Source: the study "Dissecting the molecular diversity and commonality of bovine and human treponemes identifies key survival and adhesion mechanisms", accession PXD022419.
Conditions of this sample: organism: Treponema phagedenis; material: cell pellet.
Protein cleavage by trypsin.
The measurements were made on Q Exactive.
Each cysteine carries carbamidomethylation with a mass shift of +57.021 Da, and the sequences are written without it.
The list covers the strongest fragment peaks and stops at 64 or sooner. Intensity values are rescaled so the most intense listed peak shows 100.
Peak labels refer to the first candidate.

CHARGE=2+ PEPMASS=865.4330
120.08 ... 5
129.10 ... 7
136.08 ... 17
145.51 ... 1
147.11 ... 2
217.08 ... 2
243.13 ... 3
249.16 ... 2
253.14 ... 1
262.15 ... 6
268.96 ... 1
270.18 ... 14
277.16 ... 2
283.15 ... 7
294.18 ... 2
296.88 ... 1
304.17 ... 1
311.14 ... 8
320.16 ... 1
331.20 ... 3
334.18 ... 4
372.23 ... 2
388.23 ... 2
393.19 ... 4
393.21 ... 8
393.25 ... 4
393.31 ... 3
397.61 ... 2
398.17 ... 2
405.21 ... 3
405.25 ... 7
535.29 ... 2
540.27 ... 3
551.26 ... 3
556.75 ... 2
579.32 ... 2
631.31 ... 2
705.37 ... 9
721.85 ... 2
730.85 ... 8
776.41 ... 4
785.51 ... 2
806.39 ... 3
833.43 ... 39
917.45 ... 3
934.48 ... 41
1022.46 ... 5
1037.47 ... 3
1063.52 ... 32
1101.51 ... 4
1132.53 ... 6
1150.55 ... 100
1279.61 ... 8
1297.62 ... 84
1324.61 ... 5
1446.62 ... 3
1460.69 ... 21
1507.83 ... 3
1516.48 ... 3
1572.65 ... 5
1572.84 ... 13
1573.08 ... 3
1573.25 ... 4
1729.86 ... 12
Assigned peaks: {"y11": 1150.55, "y12": 1297.62, "y9": 934.48, "y8": 833.43, "y10": 1063.52, "y13": 1460.69, "Imm-Y": 136.08, "b3": 270.18, "prec": 1729.86, "y6": 705.37, "y12-H2O": 1279.61, "int YF": 311.14, "y13++": 730.85, "int YF-CO": 283.15, "a2": 129.10, "Imm-F": 120.08, "y7": 776.41, "int GIY": 334.18, "y9-NH3": 917.45, "y3": 331.20, "int IY": 277.16, "int YFS": 398.17, "y13-H2O++": 721.85, "y1": 147.11, "int IY-CO": 249.16, "int SE": 217.08}
Top candidate: VGIYFSETGASMRPSK 99%
Mods: none
Explained intensity: 77%
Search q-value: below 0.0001
From protein: Kinase, PfkB family (FUT82_03075, A0A0B7GU92)
Order not fixed by the main ion series: V1-I3, S11-R13, P14-S15